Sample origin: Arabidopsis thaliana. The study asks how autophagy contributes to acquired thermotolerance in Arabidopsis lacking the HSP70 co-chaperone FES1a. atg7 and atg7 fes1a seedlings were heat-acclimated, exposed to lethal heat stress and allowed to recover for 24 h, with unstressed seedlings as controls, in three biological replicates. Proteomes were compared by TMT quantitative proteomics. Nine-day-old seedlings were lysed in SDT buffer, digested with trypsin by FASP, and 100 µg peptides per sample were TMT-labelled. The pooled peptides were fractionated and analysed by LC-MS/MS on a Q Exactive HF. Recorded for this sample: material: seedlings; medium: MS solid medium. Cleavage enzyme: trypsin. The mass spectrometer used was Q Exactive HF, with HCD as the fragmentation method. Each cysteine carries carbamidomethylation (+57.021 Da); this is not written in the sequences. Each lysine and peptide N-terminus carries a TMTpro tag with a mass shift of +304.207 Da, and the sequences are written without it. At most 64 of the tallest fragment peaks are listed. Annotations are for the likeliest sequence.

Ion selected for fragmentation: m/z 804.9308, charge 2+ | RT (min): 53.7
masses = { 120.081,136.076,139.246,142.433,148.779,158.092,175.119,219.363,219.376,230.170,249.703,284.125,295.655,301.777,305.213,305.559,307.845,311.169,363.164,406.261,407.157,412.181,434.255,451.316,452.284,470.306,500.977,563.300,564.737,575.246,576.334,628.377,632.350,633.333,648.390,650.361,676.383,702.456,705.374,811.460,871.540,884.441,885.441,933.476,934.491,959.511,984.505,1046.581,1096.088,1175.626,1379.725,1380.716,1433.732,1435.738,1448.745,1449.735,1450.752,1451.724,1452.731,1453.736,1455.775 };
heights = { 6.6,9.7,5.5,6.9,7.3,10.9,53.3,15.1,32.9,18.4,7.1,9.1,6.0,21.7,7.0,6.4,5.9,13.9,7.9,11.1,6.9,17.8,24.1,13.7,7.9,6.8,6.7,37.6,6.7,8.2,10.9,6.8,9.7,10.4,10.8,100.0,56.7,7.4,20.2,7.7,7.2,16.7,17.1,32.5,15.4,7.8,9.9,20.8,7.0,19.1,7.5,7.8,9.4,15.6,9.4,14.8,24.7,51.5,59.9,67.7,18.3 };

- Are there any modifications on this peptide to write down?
  Nope.

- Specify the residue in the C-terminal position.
  Arginine (R).

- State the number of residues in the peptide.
  The peptide is 11 residues long.

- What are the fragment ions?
  136.076 imm Y
158.092 y1-NH3
175.119 y1
284.125 int PAD
305.213 tag ion
363.164 int QYA
406.261 a1
407.157 int DQY
412.181 int PADQ
434.255 b1
563.300 b2
575.246 int PADQY
633.333 y5-NH3
648.390 a3
650.361 y5
676.383 b3
933.476 y8
959.511 b6
1046.581 y9

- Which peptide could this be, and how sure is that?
  EEIPADQYALR
Estimated confidence: 98%
Runners-up: n/a

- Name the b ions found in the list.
  b1, b2, b3 and b6.